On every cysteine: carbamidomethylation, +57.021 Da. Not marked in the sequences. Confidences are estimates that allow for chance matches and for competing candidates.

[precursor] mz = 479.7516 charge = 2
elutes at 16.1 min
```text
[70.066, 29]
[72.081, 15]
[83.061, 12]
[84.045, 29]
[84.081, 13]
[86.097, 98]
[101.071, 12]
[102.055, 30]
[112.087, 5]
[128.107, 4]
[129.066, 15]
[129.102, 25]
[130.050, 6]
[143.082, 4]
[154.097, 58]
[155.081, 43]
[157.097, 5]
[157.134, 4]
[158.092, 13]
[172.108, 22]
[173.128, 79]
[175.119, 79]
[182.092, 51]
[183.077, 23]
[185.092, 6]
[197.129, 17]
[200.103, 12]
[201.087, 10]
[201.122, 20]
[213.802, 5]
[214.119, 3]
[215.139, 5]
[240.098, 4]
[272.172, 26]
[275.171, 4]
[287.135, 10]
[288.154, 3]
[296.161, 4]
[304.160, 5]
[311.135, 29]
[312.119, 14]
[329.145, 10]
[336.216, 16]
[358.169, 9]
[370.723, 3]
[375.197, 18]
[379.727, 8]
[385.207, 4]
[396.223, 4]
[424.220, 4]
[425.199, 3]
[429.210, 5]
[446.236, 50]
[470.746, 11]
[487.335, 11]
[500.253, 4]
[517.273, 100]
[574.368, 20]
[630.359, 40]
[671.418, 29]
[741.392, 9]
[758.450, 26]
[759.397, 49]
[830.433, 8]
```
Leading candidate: QAEIAAAER (0.99)
Modifications: none | Formula: C39H67N13O15 | Theoretical neutral mass: 957.4880 Da | Intensity explained: 59% | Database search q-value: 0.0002 | Source protein: Amino acid transporter (SAMN04488557_2707, A0A1I7NQ30) | Residues: 514-522 | Neutral mass: 957.489 Da | Order not shown by the fragments: none
Fragment matches: immonium E-H2O (84.045) | immonium L/I (86.097) | a1 (101.071) | immonium E (102.055) | immonium R-NH3 (112.087) | int AA (143.082) | y1-NH3 (158.092) | a2 (172.108) | y1 (175.119) | b2-H2O (182.092) | b2-NH3 (183.077) | b2 (200.103) | int AE (201.087) | int AAA (214.119) | y2-NH3 (287.135) | y2 (304.160) | b3-H2O (311.135) | b3-NH3 (312.119) | b3 (329.145) | y3-NH3 (358.169) | y3 (375.197) | int AEIA (385.207) | b4-H2O (424.220) | b4-NH3 (425.199) | y4-NH3 (429.210) | y4 (446.236) | precursor-H2O^2+ (470.746) | y5 (517.273) | y6 (630.359) | y7-H2O (741.392) | y7 (759.397) | y8 (830.433)

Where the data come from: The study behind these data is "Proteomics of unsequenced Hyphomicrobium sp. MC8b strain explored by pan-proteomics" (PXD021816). Sampled organism(s): Hyphomicrobium sp. MC8b. Sample details: strain: MC8b; material: cells; medium: mineral minimal medium; time: exponential phase; genome: PRJEB40967. The protein sample was treated with trypsin for digestion. Instrument for these spectra: Q Exactive HF.